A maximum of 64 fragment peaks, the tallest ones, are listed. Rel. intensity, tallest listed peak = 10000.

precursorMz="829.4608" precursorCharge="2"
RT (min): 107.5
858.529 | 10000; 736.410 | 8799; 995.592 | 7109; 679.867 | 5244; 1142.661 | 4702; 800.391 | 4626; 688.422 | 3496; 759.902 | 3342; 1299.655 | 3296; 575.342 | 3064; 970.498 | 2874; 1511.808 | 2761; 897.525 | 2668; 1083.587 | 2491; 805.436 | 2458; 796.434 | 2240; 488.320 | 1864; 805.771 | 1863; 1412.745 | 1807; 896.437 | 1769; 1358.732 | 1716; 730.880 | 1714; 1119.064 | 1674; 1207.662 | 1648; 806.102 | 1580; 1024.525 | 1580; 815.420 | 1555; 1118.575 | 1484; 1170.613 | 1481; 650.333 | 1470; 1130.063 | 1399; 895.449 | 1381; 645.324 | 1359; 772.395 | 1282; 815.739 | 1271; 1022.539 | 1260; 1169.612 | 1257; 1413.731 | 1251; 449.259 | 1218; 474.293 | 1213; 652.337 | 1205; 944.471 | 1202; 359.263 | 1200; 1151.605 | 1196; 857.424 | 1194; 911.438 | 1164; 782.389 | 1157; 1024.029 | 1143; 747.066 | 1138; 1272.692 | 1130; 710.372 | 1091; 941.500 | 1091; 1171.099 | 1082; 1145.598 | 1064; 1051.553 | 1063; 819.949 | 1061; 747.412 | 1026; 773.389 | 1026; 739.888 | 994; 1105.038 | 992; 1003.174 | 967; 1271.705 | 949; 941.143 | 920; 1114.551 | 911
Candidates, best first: {"SVLSEFHGIITDLVK": 0.99}
PTMs: none | Calculated monoisotopic mass: 1656.9087 Da | Error: -1.0 ppm | Bond coverage: 13 of 14 | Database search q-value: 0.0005
Annotated peaks: 359.263 = y3; 474.293 = y4; 575.342 = y5; 645.324 = b6-H2O; 650.333 = b12²⁺; 679.867 = y12²⁺; 688.422 = y6; 736.410 = y13²⁺; 747.412 = b14-H2O²⁺; 772.395 = a7; 782.389 = b7-H2O; 800.391 = b7; 857.424 = b8; 858.529 = y8; 970.498 = b9; 995.592 = y9; 1083.587 = b10; 1142.661 = y10; 1271.705 = y11; 1299.655 = b12; 1358.732 = y12; 1412.745 = b13; 1511.808 = b14

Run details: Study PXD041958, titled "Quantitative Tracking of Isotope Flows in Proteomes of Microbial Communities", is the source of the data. Sample details: organism: acid mine drainage microbial community; material: biofilm; time: time point 0; setting: laboratory bioreactor, 40 °C, aerobic. The digesting enzyme was trypsin. The instrument was LTQ Orbitrap Velos, and the fragmentation method was CID.